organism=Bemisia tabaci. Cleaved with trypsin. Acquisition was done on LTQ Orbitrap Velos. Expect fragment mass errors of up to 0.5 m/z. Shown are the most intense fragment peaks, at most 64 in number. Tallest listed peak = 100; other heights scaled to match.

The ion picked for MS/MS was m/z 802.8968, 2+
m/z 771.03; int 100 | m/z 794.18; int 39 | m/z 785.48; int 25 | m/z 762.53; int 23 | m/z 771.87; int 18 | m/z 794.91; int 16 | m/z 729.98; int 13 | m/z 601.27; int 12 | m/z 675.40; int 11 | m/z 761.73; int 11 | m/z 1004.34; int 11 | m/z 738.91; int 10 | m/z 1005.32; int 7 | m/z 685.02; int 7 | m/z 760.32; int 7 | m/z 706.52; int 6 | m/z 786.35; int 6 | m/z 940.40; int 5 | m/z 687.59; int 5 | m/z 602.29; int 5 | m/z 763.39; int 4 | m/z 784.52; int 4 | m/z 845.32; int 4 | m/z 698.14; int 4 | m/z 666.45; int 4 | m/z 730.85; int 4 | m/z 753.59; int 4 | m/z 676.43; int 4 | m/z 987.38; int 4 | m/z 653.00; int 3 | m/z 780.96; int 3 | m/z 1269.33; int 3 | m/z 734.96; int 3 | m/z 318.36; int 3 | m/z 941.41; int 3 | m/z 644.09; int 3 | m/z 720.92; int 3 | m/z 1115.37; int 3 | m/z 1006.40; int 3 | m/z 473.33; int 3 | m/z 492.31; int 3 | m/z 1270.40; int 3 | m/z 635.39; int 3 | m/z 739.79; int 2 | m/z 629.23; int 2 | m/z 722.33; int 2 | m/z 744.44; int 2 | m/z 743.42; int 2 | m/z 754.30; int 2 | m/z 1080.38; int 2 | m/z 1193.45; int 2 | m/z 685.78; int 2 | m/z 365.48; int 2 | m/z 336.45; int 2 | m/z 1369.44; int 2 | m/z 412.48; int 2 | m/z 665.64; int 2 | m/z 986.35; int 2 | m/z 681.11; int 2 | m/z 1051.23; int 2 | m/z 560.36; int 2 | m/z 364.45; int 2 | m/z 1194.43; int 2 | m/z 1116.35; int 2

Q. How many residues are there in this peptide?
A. 13 residues in total.

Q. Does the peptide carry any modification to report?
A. Yes, the peptide has oxidation on M7.

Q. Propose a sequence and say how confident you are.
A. {"HVVHQPM(ox)PHNHQK": "99%"}

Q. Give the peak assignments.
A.
- b4, 473.33
- b5, 601.27
- b5+i, 602.29
- y10^2, 635.39
- b12^2, 729.98
- y6, 760.32
- p-18^2, 794.18
- b7, 845.32
- y8-18, 986.35
- y8-17, 987.38
- y8, 1004.34
- y8+i, 1005.32
- y9-17, 1115.37
- y9-17+i, 1116.35
- b10, 1193.45
- b10+i, 1194.43

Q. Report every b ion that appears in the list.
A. b4, b5, b7, b10 and b12.

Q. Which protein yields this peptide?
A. Multifunctional fusion protein (BEMITA_LOCUS764, A0A7S5HGP2), residues 80 to 92.

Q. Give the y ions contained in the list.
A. y6, y8 and y10.

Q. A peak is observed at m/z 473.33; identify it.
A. It is b4 at m/z 473.33: the first 4 residues (HVVH), charge 1+.